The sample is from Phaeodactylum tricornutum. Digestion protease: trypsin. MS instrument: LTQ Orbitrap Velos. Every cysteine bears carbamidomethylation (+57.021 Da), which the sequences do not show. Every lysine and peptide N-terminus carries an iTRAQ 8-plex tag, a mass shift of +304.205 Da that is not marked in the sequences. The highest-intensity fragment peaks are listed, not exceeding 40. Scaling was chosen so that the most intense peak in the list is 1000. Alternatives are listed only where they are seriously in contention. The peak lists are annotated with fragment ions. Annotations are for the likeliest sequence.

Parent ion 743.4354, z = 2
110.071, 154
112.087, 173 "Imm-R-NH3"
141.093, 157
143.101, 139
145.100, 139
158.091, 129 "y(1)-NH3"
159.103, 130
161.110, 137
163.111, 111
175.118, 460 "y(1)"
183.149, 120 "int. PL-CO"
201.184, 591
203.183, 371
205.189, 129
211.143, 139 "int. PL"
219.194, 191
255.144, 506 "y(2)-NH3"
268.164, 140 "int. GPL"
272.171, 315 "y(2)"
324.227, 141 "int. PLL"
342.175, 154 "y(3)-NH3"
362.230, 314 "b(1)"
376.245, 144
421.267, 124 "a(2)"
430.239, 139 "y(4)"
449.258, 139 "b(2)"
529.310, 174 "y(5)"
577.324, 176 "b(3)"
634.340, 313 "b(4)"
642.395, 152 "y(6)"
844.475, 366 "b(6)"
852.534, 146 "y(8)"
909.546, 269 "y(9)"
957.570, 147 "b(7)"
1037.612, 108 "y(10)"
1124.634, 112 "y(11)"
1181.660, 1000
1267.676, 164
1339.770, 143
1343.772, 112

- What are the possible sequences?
  1. GSQGPLLVASPR 99%